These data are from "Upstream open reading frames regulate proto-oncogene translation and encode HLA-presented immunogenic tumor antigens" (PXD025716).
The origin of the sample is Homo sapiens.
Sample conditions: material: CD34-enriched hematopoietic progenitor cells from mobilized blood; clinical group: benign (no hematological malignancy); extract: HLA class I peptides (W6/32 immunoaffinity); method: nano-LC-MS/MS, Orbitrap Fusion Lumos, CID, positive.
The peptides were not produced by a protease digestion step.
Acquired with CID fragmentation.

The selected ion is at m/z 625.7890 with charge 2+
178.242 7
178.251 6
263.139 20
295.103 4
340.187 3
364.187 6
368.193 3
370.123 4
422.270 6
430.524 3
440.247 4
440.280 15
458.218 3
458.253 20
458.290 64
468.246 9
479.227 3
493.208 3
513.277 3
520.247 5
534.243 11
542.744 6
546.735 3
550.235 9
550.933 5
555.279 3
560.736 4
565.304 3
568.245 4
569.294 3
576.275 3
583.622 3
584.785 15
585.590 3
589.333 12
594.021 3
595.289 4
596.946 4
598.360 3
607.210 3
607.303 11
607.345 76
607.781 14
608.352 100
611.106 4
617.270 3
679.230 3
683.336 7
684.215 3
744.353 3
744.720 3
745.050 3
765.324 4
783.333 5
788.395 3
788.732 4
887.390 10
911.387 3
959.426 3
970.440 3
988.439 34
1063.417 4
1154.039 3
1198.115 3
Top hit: LPEGASQGM[Oxidation]TPF
Match probability: 0.99
PTMs: oxidation on M9 | Elemental formula: C54H83N13O19S | Calculated mass: 1249.5649 Da | Precursor error: -1.2 ppm | Source protein: Microtubule-actin cross-linking factor 1, isoforms 6/7 (MACF1, O94854) | Residues: 3331-3342 | Taxon: Homo sapiens | Residues the ladder does not order: L1-E3, G4-A5, G8-M9, P11-F12
Ion assignments: 263.139 -> y2, 364.187 -> y3, 568.245 -> y5, 783.333 -> y7, 911.387 -> y9, 340.187 -> b3, 468.246 -> b5, 555.279 -> b6, 683.336 -> b7, 887.390 -> b9, 988.439 -> b10, 493.208 -> y4-H2O, 550.235 -> y5-H2O, 765.324 -> y7-H2O, 440.247 -> a5, 617.270 -> parent-NH3++